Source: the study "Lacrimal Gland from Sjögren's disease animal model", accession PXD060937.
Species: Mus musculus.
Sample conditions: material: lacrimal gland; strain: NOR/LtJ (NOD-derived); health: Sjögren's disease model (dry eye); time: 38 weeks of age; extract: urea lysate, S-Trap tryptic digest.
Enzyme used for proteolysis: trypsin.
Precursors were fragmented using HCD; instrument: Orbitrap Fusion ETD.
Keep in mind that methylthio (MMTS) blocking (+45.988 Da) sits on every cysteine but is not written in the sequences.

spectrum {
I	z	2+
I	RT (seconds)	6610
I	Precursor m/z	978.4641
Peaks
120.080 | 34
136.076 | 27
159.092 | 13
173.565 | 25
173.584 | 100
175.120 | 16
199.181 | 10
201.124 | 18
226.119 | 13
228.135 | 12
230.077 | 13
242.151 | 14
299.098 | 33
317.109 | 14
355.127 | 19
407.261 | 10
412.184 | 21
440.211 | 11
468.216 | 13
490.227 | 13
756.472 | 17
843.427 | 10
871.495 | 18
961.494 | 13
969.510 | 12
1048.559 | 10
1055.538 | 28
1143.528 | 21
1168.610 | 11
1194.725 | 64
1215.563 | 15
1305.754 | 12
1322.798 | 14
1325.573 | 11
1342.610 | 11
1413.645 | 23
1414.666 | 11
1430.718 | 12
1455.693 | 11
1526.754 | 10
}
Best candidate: DNSIIAQATSAAEAFCAVK [90%]
Mods: only the fixed ones | Theoretical neutral mass: 1954.9128 Da | Error: +0.4 ppm | Intensity explained: 25%
Annotated peaks: y11+ (1143.528); y13+ (1342.610); y14+ (1413.645); y15+ (1526.754); b2+ (230.077); b3+ (317.109); y13-NH3+ (1325.573); b3-H2O+ (299.098); b4-H2O+ (412.184); immonium F (120.080)